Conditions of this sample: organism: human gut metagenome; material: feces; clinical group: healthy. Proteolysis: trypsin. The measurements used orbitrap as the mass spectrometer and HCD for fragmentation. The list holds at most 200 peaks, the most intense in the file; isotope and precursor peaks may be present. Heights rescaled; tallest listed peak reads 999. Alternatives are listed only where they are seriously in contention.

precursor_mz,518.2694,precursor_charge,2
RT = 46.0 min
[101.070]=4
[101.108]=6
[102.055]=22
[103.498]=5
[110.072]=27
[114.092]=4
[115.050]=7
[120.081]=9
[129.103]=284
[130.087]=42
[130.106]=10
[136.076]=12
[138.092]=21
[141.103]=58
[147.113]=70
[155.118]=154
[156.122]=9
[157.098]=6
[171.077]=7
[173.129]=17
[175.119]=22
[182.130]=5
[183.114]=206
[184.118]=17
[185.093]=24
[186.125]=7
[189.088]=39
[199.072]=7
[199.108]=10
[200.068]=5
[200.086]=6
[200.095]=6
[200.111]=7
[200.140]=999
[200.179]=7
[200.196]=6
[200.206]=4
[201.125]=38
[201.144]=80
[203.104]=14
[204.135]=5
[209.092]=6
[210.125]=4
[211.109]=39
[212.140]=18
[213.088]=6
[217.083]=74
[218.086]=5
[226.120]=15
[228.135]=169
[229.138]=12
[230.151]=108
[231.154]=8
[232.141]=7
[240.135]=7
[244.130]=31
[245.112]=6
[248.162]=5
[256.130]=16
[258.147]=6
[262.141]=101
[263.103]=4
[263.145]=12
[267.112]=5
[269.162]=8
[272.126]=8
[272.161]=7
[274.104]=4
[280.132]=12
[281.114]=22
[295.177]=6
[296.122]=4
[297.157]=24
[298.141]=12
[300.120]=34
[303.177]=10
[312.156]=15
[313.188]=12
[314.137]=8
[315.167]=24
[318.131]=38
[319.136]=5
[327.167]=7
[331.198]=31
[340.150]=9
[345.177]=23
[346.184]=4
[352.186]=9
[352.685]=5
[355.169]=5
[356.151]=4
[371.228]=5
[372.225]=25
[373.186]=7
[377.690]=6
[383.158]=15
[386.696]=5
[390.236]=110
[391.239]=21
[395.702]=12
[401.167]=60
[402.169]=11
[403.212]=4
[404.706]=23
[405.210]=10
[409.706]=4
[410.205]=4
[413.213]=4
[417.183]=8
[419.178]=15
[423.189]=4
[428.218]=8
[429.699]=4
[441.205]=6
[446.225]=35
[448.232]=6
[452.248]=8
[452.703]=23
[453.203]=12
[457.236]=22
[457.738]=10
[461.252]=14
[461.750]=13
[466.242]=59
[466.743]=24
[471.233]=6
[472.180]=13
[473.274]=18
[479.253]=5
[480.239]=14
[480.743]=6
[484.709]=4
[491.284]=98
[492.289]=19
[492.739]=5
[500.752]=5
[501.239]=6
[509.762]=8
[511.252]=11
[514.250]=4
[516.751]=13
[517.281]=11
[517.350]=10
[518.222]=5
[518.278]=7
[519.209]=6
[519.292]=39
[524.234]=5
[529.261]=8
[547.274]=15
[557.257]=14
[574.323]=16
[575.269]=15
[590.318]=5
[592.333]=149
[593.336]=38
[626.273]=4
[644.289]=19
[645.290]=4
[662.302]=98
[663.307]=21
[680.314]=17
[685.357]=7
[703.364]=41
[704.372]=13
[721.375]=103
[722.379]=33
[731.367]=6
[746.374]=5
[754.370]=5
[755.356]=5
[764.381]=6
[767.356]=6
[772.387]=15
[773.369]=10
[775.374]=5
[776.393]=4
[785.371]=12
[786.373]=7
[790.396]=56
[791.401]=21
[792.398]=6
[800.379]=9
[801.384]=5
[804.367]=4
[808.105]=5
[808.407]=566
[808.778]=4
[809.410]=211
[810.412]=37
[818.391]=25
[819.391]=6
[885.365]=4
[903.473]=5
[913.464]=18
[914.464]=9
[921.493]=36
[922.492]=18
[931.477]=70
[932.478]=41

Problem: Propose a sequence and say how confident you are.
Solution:
- NLSETTKDK (near certain, 99%)

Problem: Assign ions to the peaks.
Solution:
imm K 101.108
imm E 102.055
y1-H2O 129.103
y1-NH3 130.087
y1-H2O M+1 130.106
y1 147.113
LS-CO internal 173.129
LS-H2O internal 183.114
LS-H2O internal M+1 184.118
TT-H2O internal 185.093
SE-CO internal 189.088
SE-H2O internal 199.072
a2 200.140
LS internal 201.125
TT internal 203.104
b2-H2O 210.125
b2-NH3 211.109
TK-H2O internal 212.140
SE internal 217.083
SE internal M+1 218.086
b2 228.135
b2 M+1 229.138
TK internal 230.151
TK internal M+1 231.154
y2-H2O 244.130
y2-NH3 245.112
y2 262.141
y2 M+1 263.145
b3-H2O 297.157
b3-NH3 298.141
SET-H2O internal 300.120
TTK-H2O internal 313.188
b3 315.167
SET internal 318.131
SET internal M+1 319.136
TKD-H2O internal 327.167
TTK internal 331.198
TKD internal 345.177
TKD internal M+1 346.184
y6-H2O 2+ 352.186
y6-H2O 2+ M+1 352.685
y3-H2O 372.225
y3 390.236
y3 M+1 391.239
y7-H2O 2+ 395.702
y7 2+ 404.706
y7 2+ M+1 405.210
SETT internal 419.178
TTKD internal 446.225
y8-H2O 2+ 452.248
y8 2+ 461.252
y8 2+ M+1 461.750
y4-H2O 473.274
y4 491.284
y4 M+1 492.289
precursor-NH3 2+ 509.762
y5-H2O 574.323
y5 592.333
y5 M+1 593.336
y6-H2O 703.364
y6-H2O M+1 704.372
y6 721.375
y6 M+1 722.379
y7-H2O 790.396
y7-H2O M+1 791.401
y7-H2O M+2 792.398
y7 808.407
y7 M+1 809.410
y7 M+2 810.412
y8-H2O 903.473
y8 921.493
y8 M+1 922.492

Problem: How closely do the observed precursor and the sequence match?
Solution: The theoretical m/z is 518.2695, which gives an error of -0.2 ppm.